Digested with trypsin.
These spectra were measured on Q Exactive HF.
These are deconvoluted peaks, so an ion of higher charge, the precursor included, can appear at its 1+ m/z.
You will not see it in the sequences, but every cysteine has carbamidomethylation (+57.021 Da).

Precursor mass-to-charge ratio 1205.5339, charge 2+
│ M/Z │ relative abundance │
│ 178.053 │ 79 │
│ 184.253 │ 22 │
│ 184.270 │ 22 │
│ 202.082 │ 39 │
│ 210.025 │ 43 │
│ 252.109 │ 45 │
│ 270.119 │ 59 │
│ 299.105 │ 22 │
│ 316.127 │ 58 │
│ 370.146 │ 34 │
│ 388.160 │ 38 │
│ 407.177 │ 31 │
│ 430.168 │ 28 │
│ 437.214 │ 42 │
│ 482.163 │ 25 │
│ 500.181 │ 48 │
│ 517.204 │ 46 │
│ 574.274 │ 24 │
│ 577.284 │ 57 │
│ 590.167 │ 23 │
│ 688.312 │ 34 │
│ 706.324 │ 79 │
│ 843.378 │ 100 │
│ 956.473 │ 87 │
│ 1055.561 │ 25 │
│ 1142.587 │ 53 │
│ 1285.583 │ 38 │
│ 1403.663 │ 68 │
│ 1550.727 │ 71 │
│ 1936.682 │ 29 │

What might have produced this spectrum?
SNWEAGNTFTCSVLHEGLHNH [high, 99%]

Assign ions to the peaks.
b2+	202.082
y2-H2O+	252.109
y2+	270.119
int. WE	316.127
b3-H2O+	370.146
b3+	388.160
y3+	407.177
int. LHEG	437.214
b4-NH3+	500.181
b4+	517.204
y5+	577.284
y6-H2O+	688.312
y6+	706.324
y7+	843.378
y8+	956.473
y10+	1142.587
y11-NH3+	1285.583
y12+	1403.663
y13+	1550.727

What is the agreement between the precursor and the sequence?
Theoretical m/z = 1205.5351, thus error = -1.0 ppm.

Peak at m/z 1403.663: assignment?
m/z 1403.663 corresponds to y12+, i.e. the last 12 residues (TCSVLHEGLHNH), charge 1+.